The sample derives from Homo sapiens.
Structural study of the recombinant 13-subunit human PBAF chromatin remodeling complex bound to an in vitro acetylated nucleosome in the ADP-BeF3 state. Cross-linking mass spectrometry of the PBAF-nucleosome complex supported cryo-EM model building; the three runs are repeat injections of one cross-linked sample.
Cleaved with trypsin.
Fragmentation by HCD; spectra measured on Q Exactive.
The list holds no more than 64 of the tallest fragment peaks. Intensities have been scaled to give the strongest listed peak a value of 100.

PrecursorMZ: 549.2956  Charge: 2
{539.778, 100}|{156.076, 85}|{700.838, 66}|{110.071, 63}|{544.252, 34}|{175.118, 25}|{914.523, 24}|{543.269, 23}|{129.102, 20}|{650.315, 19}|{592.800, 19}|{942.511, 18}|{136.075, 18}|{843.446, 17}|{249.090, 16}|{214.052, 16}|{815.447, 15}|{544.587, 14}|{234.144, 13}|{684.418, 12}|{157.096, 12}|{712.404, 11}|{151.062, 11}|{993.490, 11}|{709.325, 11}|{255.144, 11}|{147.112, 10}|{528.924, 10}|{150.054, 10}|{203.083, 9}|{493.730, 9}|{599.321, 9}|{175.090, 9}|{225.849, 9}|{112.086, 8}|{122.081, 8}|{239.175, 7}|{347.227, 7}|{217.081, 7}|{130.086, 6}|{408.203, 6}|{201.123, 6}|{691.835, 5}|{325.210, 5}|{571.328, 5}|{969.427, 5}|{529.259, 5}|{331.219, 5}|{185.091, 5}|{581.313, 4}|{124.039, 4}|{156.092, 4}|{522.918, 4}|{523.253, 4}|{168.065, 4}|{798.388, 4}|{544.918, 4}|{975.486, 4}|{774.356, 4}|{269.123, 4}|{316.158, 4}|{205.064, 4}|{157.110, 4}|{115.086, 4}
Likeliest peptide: RQVQSLMVH
Probability: 0.95
PTMs: none | Elemental formula: C46H80N16O13S | Monoisotopic mass: 1096.5811 Da | Cleavages seen: 4 of 8 | Cleavage: one end was not made by the enzyme
Annotated peaks:
| m/z | ion |
|---|---|
| 110.071 | H immonium |
| 112.086 | R-NH3 immonium |
| 156.076 | y1+ |
| 255.144 | y2+ |
| 571.328 | a5+ |
| 581.313 | b5-H2O+ |
| 599.321 | b5+ |
| 712.404 | b6+ |
| 815.447 | a7+ |
| 843.446 | b7+ |
| 914.523 | a8+ |
| 942.511 | b8+ |